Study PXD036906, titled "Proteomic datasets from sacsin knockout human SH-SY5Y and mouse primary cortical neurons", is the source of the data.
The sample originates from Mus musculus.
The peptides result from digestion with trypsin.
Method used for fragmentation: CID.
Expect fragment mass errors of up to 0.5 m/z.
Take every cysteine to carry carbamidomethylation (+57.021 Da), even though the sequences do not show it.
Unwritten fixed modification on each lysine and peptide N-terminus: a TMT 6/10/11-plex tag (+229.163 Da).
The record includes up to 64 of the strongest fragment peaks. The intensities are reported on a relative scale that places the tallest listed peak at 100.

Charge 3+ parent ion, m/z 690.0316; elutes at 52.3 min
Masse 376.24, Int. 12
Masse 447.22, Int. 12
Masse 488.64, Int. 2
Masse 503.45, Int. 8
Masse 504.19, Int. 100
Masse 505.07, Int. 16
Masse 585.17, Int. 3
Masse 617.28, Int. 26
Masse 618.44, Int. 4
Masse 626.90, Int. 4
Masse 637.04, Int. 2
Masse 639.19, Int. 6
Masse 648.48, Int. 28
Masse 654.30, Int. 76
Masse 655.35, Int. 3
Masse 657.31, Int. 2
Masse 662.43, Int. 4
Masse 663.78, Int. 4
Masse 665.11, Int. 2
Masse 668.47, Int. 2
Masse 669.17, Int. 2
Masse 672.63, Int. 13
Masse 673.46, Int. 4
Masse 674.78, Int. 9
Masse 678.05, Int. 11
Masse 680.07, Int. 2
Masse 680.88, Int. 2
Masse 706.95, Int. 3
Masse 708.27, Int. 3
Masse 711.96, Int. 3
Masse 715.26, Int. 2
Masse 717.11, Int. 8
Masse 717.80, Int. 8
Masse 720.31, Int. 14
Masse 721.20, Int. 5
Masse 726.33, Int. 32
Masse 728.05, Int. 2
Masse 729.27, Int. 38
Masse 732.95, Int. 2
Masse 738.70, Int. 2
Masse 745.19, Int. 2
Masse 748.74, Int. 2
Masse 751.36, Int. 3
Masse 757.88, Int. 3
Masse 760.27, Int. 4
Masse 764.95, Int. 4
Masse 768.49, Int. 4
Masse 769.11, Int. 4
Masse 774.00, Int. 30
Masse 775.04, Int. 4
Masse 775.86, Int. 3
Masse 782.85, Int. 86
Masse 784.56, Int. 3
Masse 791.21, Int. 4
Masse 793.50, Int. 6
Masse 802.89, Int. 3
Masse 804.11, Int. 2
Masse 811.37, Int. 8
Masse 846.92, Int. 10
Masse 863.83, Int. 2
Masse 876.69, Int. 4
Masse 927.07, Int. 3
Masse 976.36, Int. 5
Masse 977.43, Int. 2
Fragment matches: none
Best match: unassigned
Neutral mass: 2067.073 Da